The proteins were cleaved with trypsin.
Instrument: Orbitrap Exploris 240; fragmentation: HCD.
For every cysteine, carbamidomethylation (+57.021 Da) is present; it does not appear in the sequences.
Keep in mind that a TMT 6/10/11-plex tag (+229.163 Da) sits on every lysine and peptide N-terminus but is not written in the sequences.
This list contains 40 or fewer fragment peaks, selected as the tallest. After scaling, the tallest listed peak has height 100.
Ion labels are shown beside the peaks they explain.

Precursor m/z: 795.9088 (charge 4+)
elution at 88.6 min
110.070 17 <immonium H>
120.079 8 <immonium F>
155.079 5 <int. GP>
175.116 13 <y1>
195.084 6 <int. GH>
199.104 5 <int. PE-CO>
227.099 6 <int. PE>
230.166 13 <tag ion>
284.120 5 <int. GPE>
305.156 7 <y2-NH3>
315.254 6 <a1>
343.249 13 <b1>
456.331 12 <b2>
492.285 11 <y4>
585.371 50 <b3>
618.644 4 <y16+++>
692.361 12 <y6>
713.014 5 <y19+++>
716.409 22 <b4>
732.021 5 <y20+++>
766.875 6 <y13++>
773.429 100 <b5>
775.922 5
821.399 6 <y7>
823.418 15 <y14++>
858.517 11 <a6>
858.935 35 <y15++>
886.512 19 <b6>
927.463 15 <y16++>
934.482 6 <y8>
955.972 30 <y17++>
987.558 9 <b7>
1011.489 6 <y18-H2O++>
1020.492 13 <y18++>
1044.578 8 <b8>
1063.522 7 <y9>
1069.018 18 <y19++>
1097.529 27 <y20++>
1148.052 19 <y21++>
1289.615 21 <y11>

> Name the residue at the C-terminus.
Arginine, R.

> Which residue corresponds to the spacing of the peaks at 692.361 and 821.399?
The gap is 129.038, which matches glutamate (E), residue mass 129.043.

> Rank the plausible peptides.
ILEMGITGPEGHALSRPEELEAEAVFR (very high, 99%)

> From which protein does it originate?
Dihydropyrimidinase-related protein 1 (Crmp1, P97427), residues 212 to 238.

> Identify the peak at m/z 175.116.
At m/z 175.116 the ion is y1, which denotes the last residue (R), charge 1+.

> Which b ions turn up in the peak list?
b1, b2, b3, b4, b5, b6, b7 and b8.

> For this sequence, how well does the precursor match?
Calc. m/z 795.9195, error -13.4 ppm.